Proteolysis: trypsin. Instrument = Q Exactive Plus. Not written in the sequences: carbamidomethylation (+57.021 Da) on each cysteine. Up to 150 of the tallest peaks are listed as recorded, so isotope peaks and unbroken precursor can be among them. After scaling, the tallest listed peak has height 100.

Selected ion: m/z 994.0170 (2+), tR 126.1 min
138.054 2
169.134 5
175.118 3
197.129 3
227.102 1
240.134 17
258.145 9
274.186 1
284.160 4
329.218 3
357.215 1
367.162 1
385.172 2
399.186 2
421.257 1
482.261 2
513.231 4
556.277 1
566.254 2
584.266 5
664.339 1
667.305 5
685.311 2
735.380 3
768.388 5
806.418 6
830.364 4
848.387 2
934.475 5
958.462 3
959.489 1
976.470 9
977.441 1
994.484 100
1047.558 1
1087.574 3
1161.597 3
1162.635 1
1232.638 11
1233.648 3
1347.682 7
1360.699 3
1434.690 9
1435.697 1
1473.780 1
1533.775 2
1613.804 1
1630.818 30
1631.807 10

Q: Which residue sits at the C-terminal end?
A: R, arginine.

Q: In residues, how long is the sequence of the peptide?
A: Its length is 19 residues.

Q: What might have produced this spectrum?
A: GSLVPVSN(+0.98)ANLQAAQDFVR
Conf.: almost certain, 99%

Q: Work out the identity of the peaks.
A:
y15	1630.818
b3-H2O	240.134
y11	1232.638
y15 M+1	1631.807
b3	258.145
y13	1434.690
y12	1347.682
y7	806.418
internal PVSN(+0.98)AN	584.266
internal VP-CO	169.134
y8	934.475
internal PVS	284.160
y10	1161.597
internal VP	197.129
y6	735.380
y1	175.118
y11 M+1	1233.648
a4	329.218
y14	1533.775
internal PVSN(+0.98)	399.186
y13 M+1	1435.697
y3	421.257
y15-NH3	1613.804
y5	664.339
y9	1047.558
b4	357.215
y2	274.186

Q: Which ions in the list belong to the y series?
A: y1, y2, y3, y5, y6, y7, y8, y9, y10, y11, y12, y13, y14 and y15.

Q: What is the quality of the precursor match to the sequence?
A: Theory gives m/z 994.0158; the error is then +1.2 ppm.

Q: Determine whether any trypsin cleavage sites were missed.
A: None were missed.

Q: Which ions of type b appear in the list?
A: b3 and b4.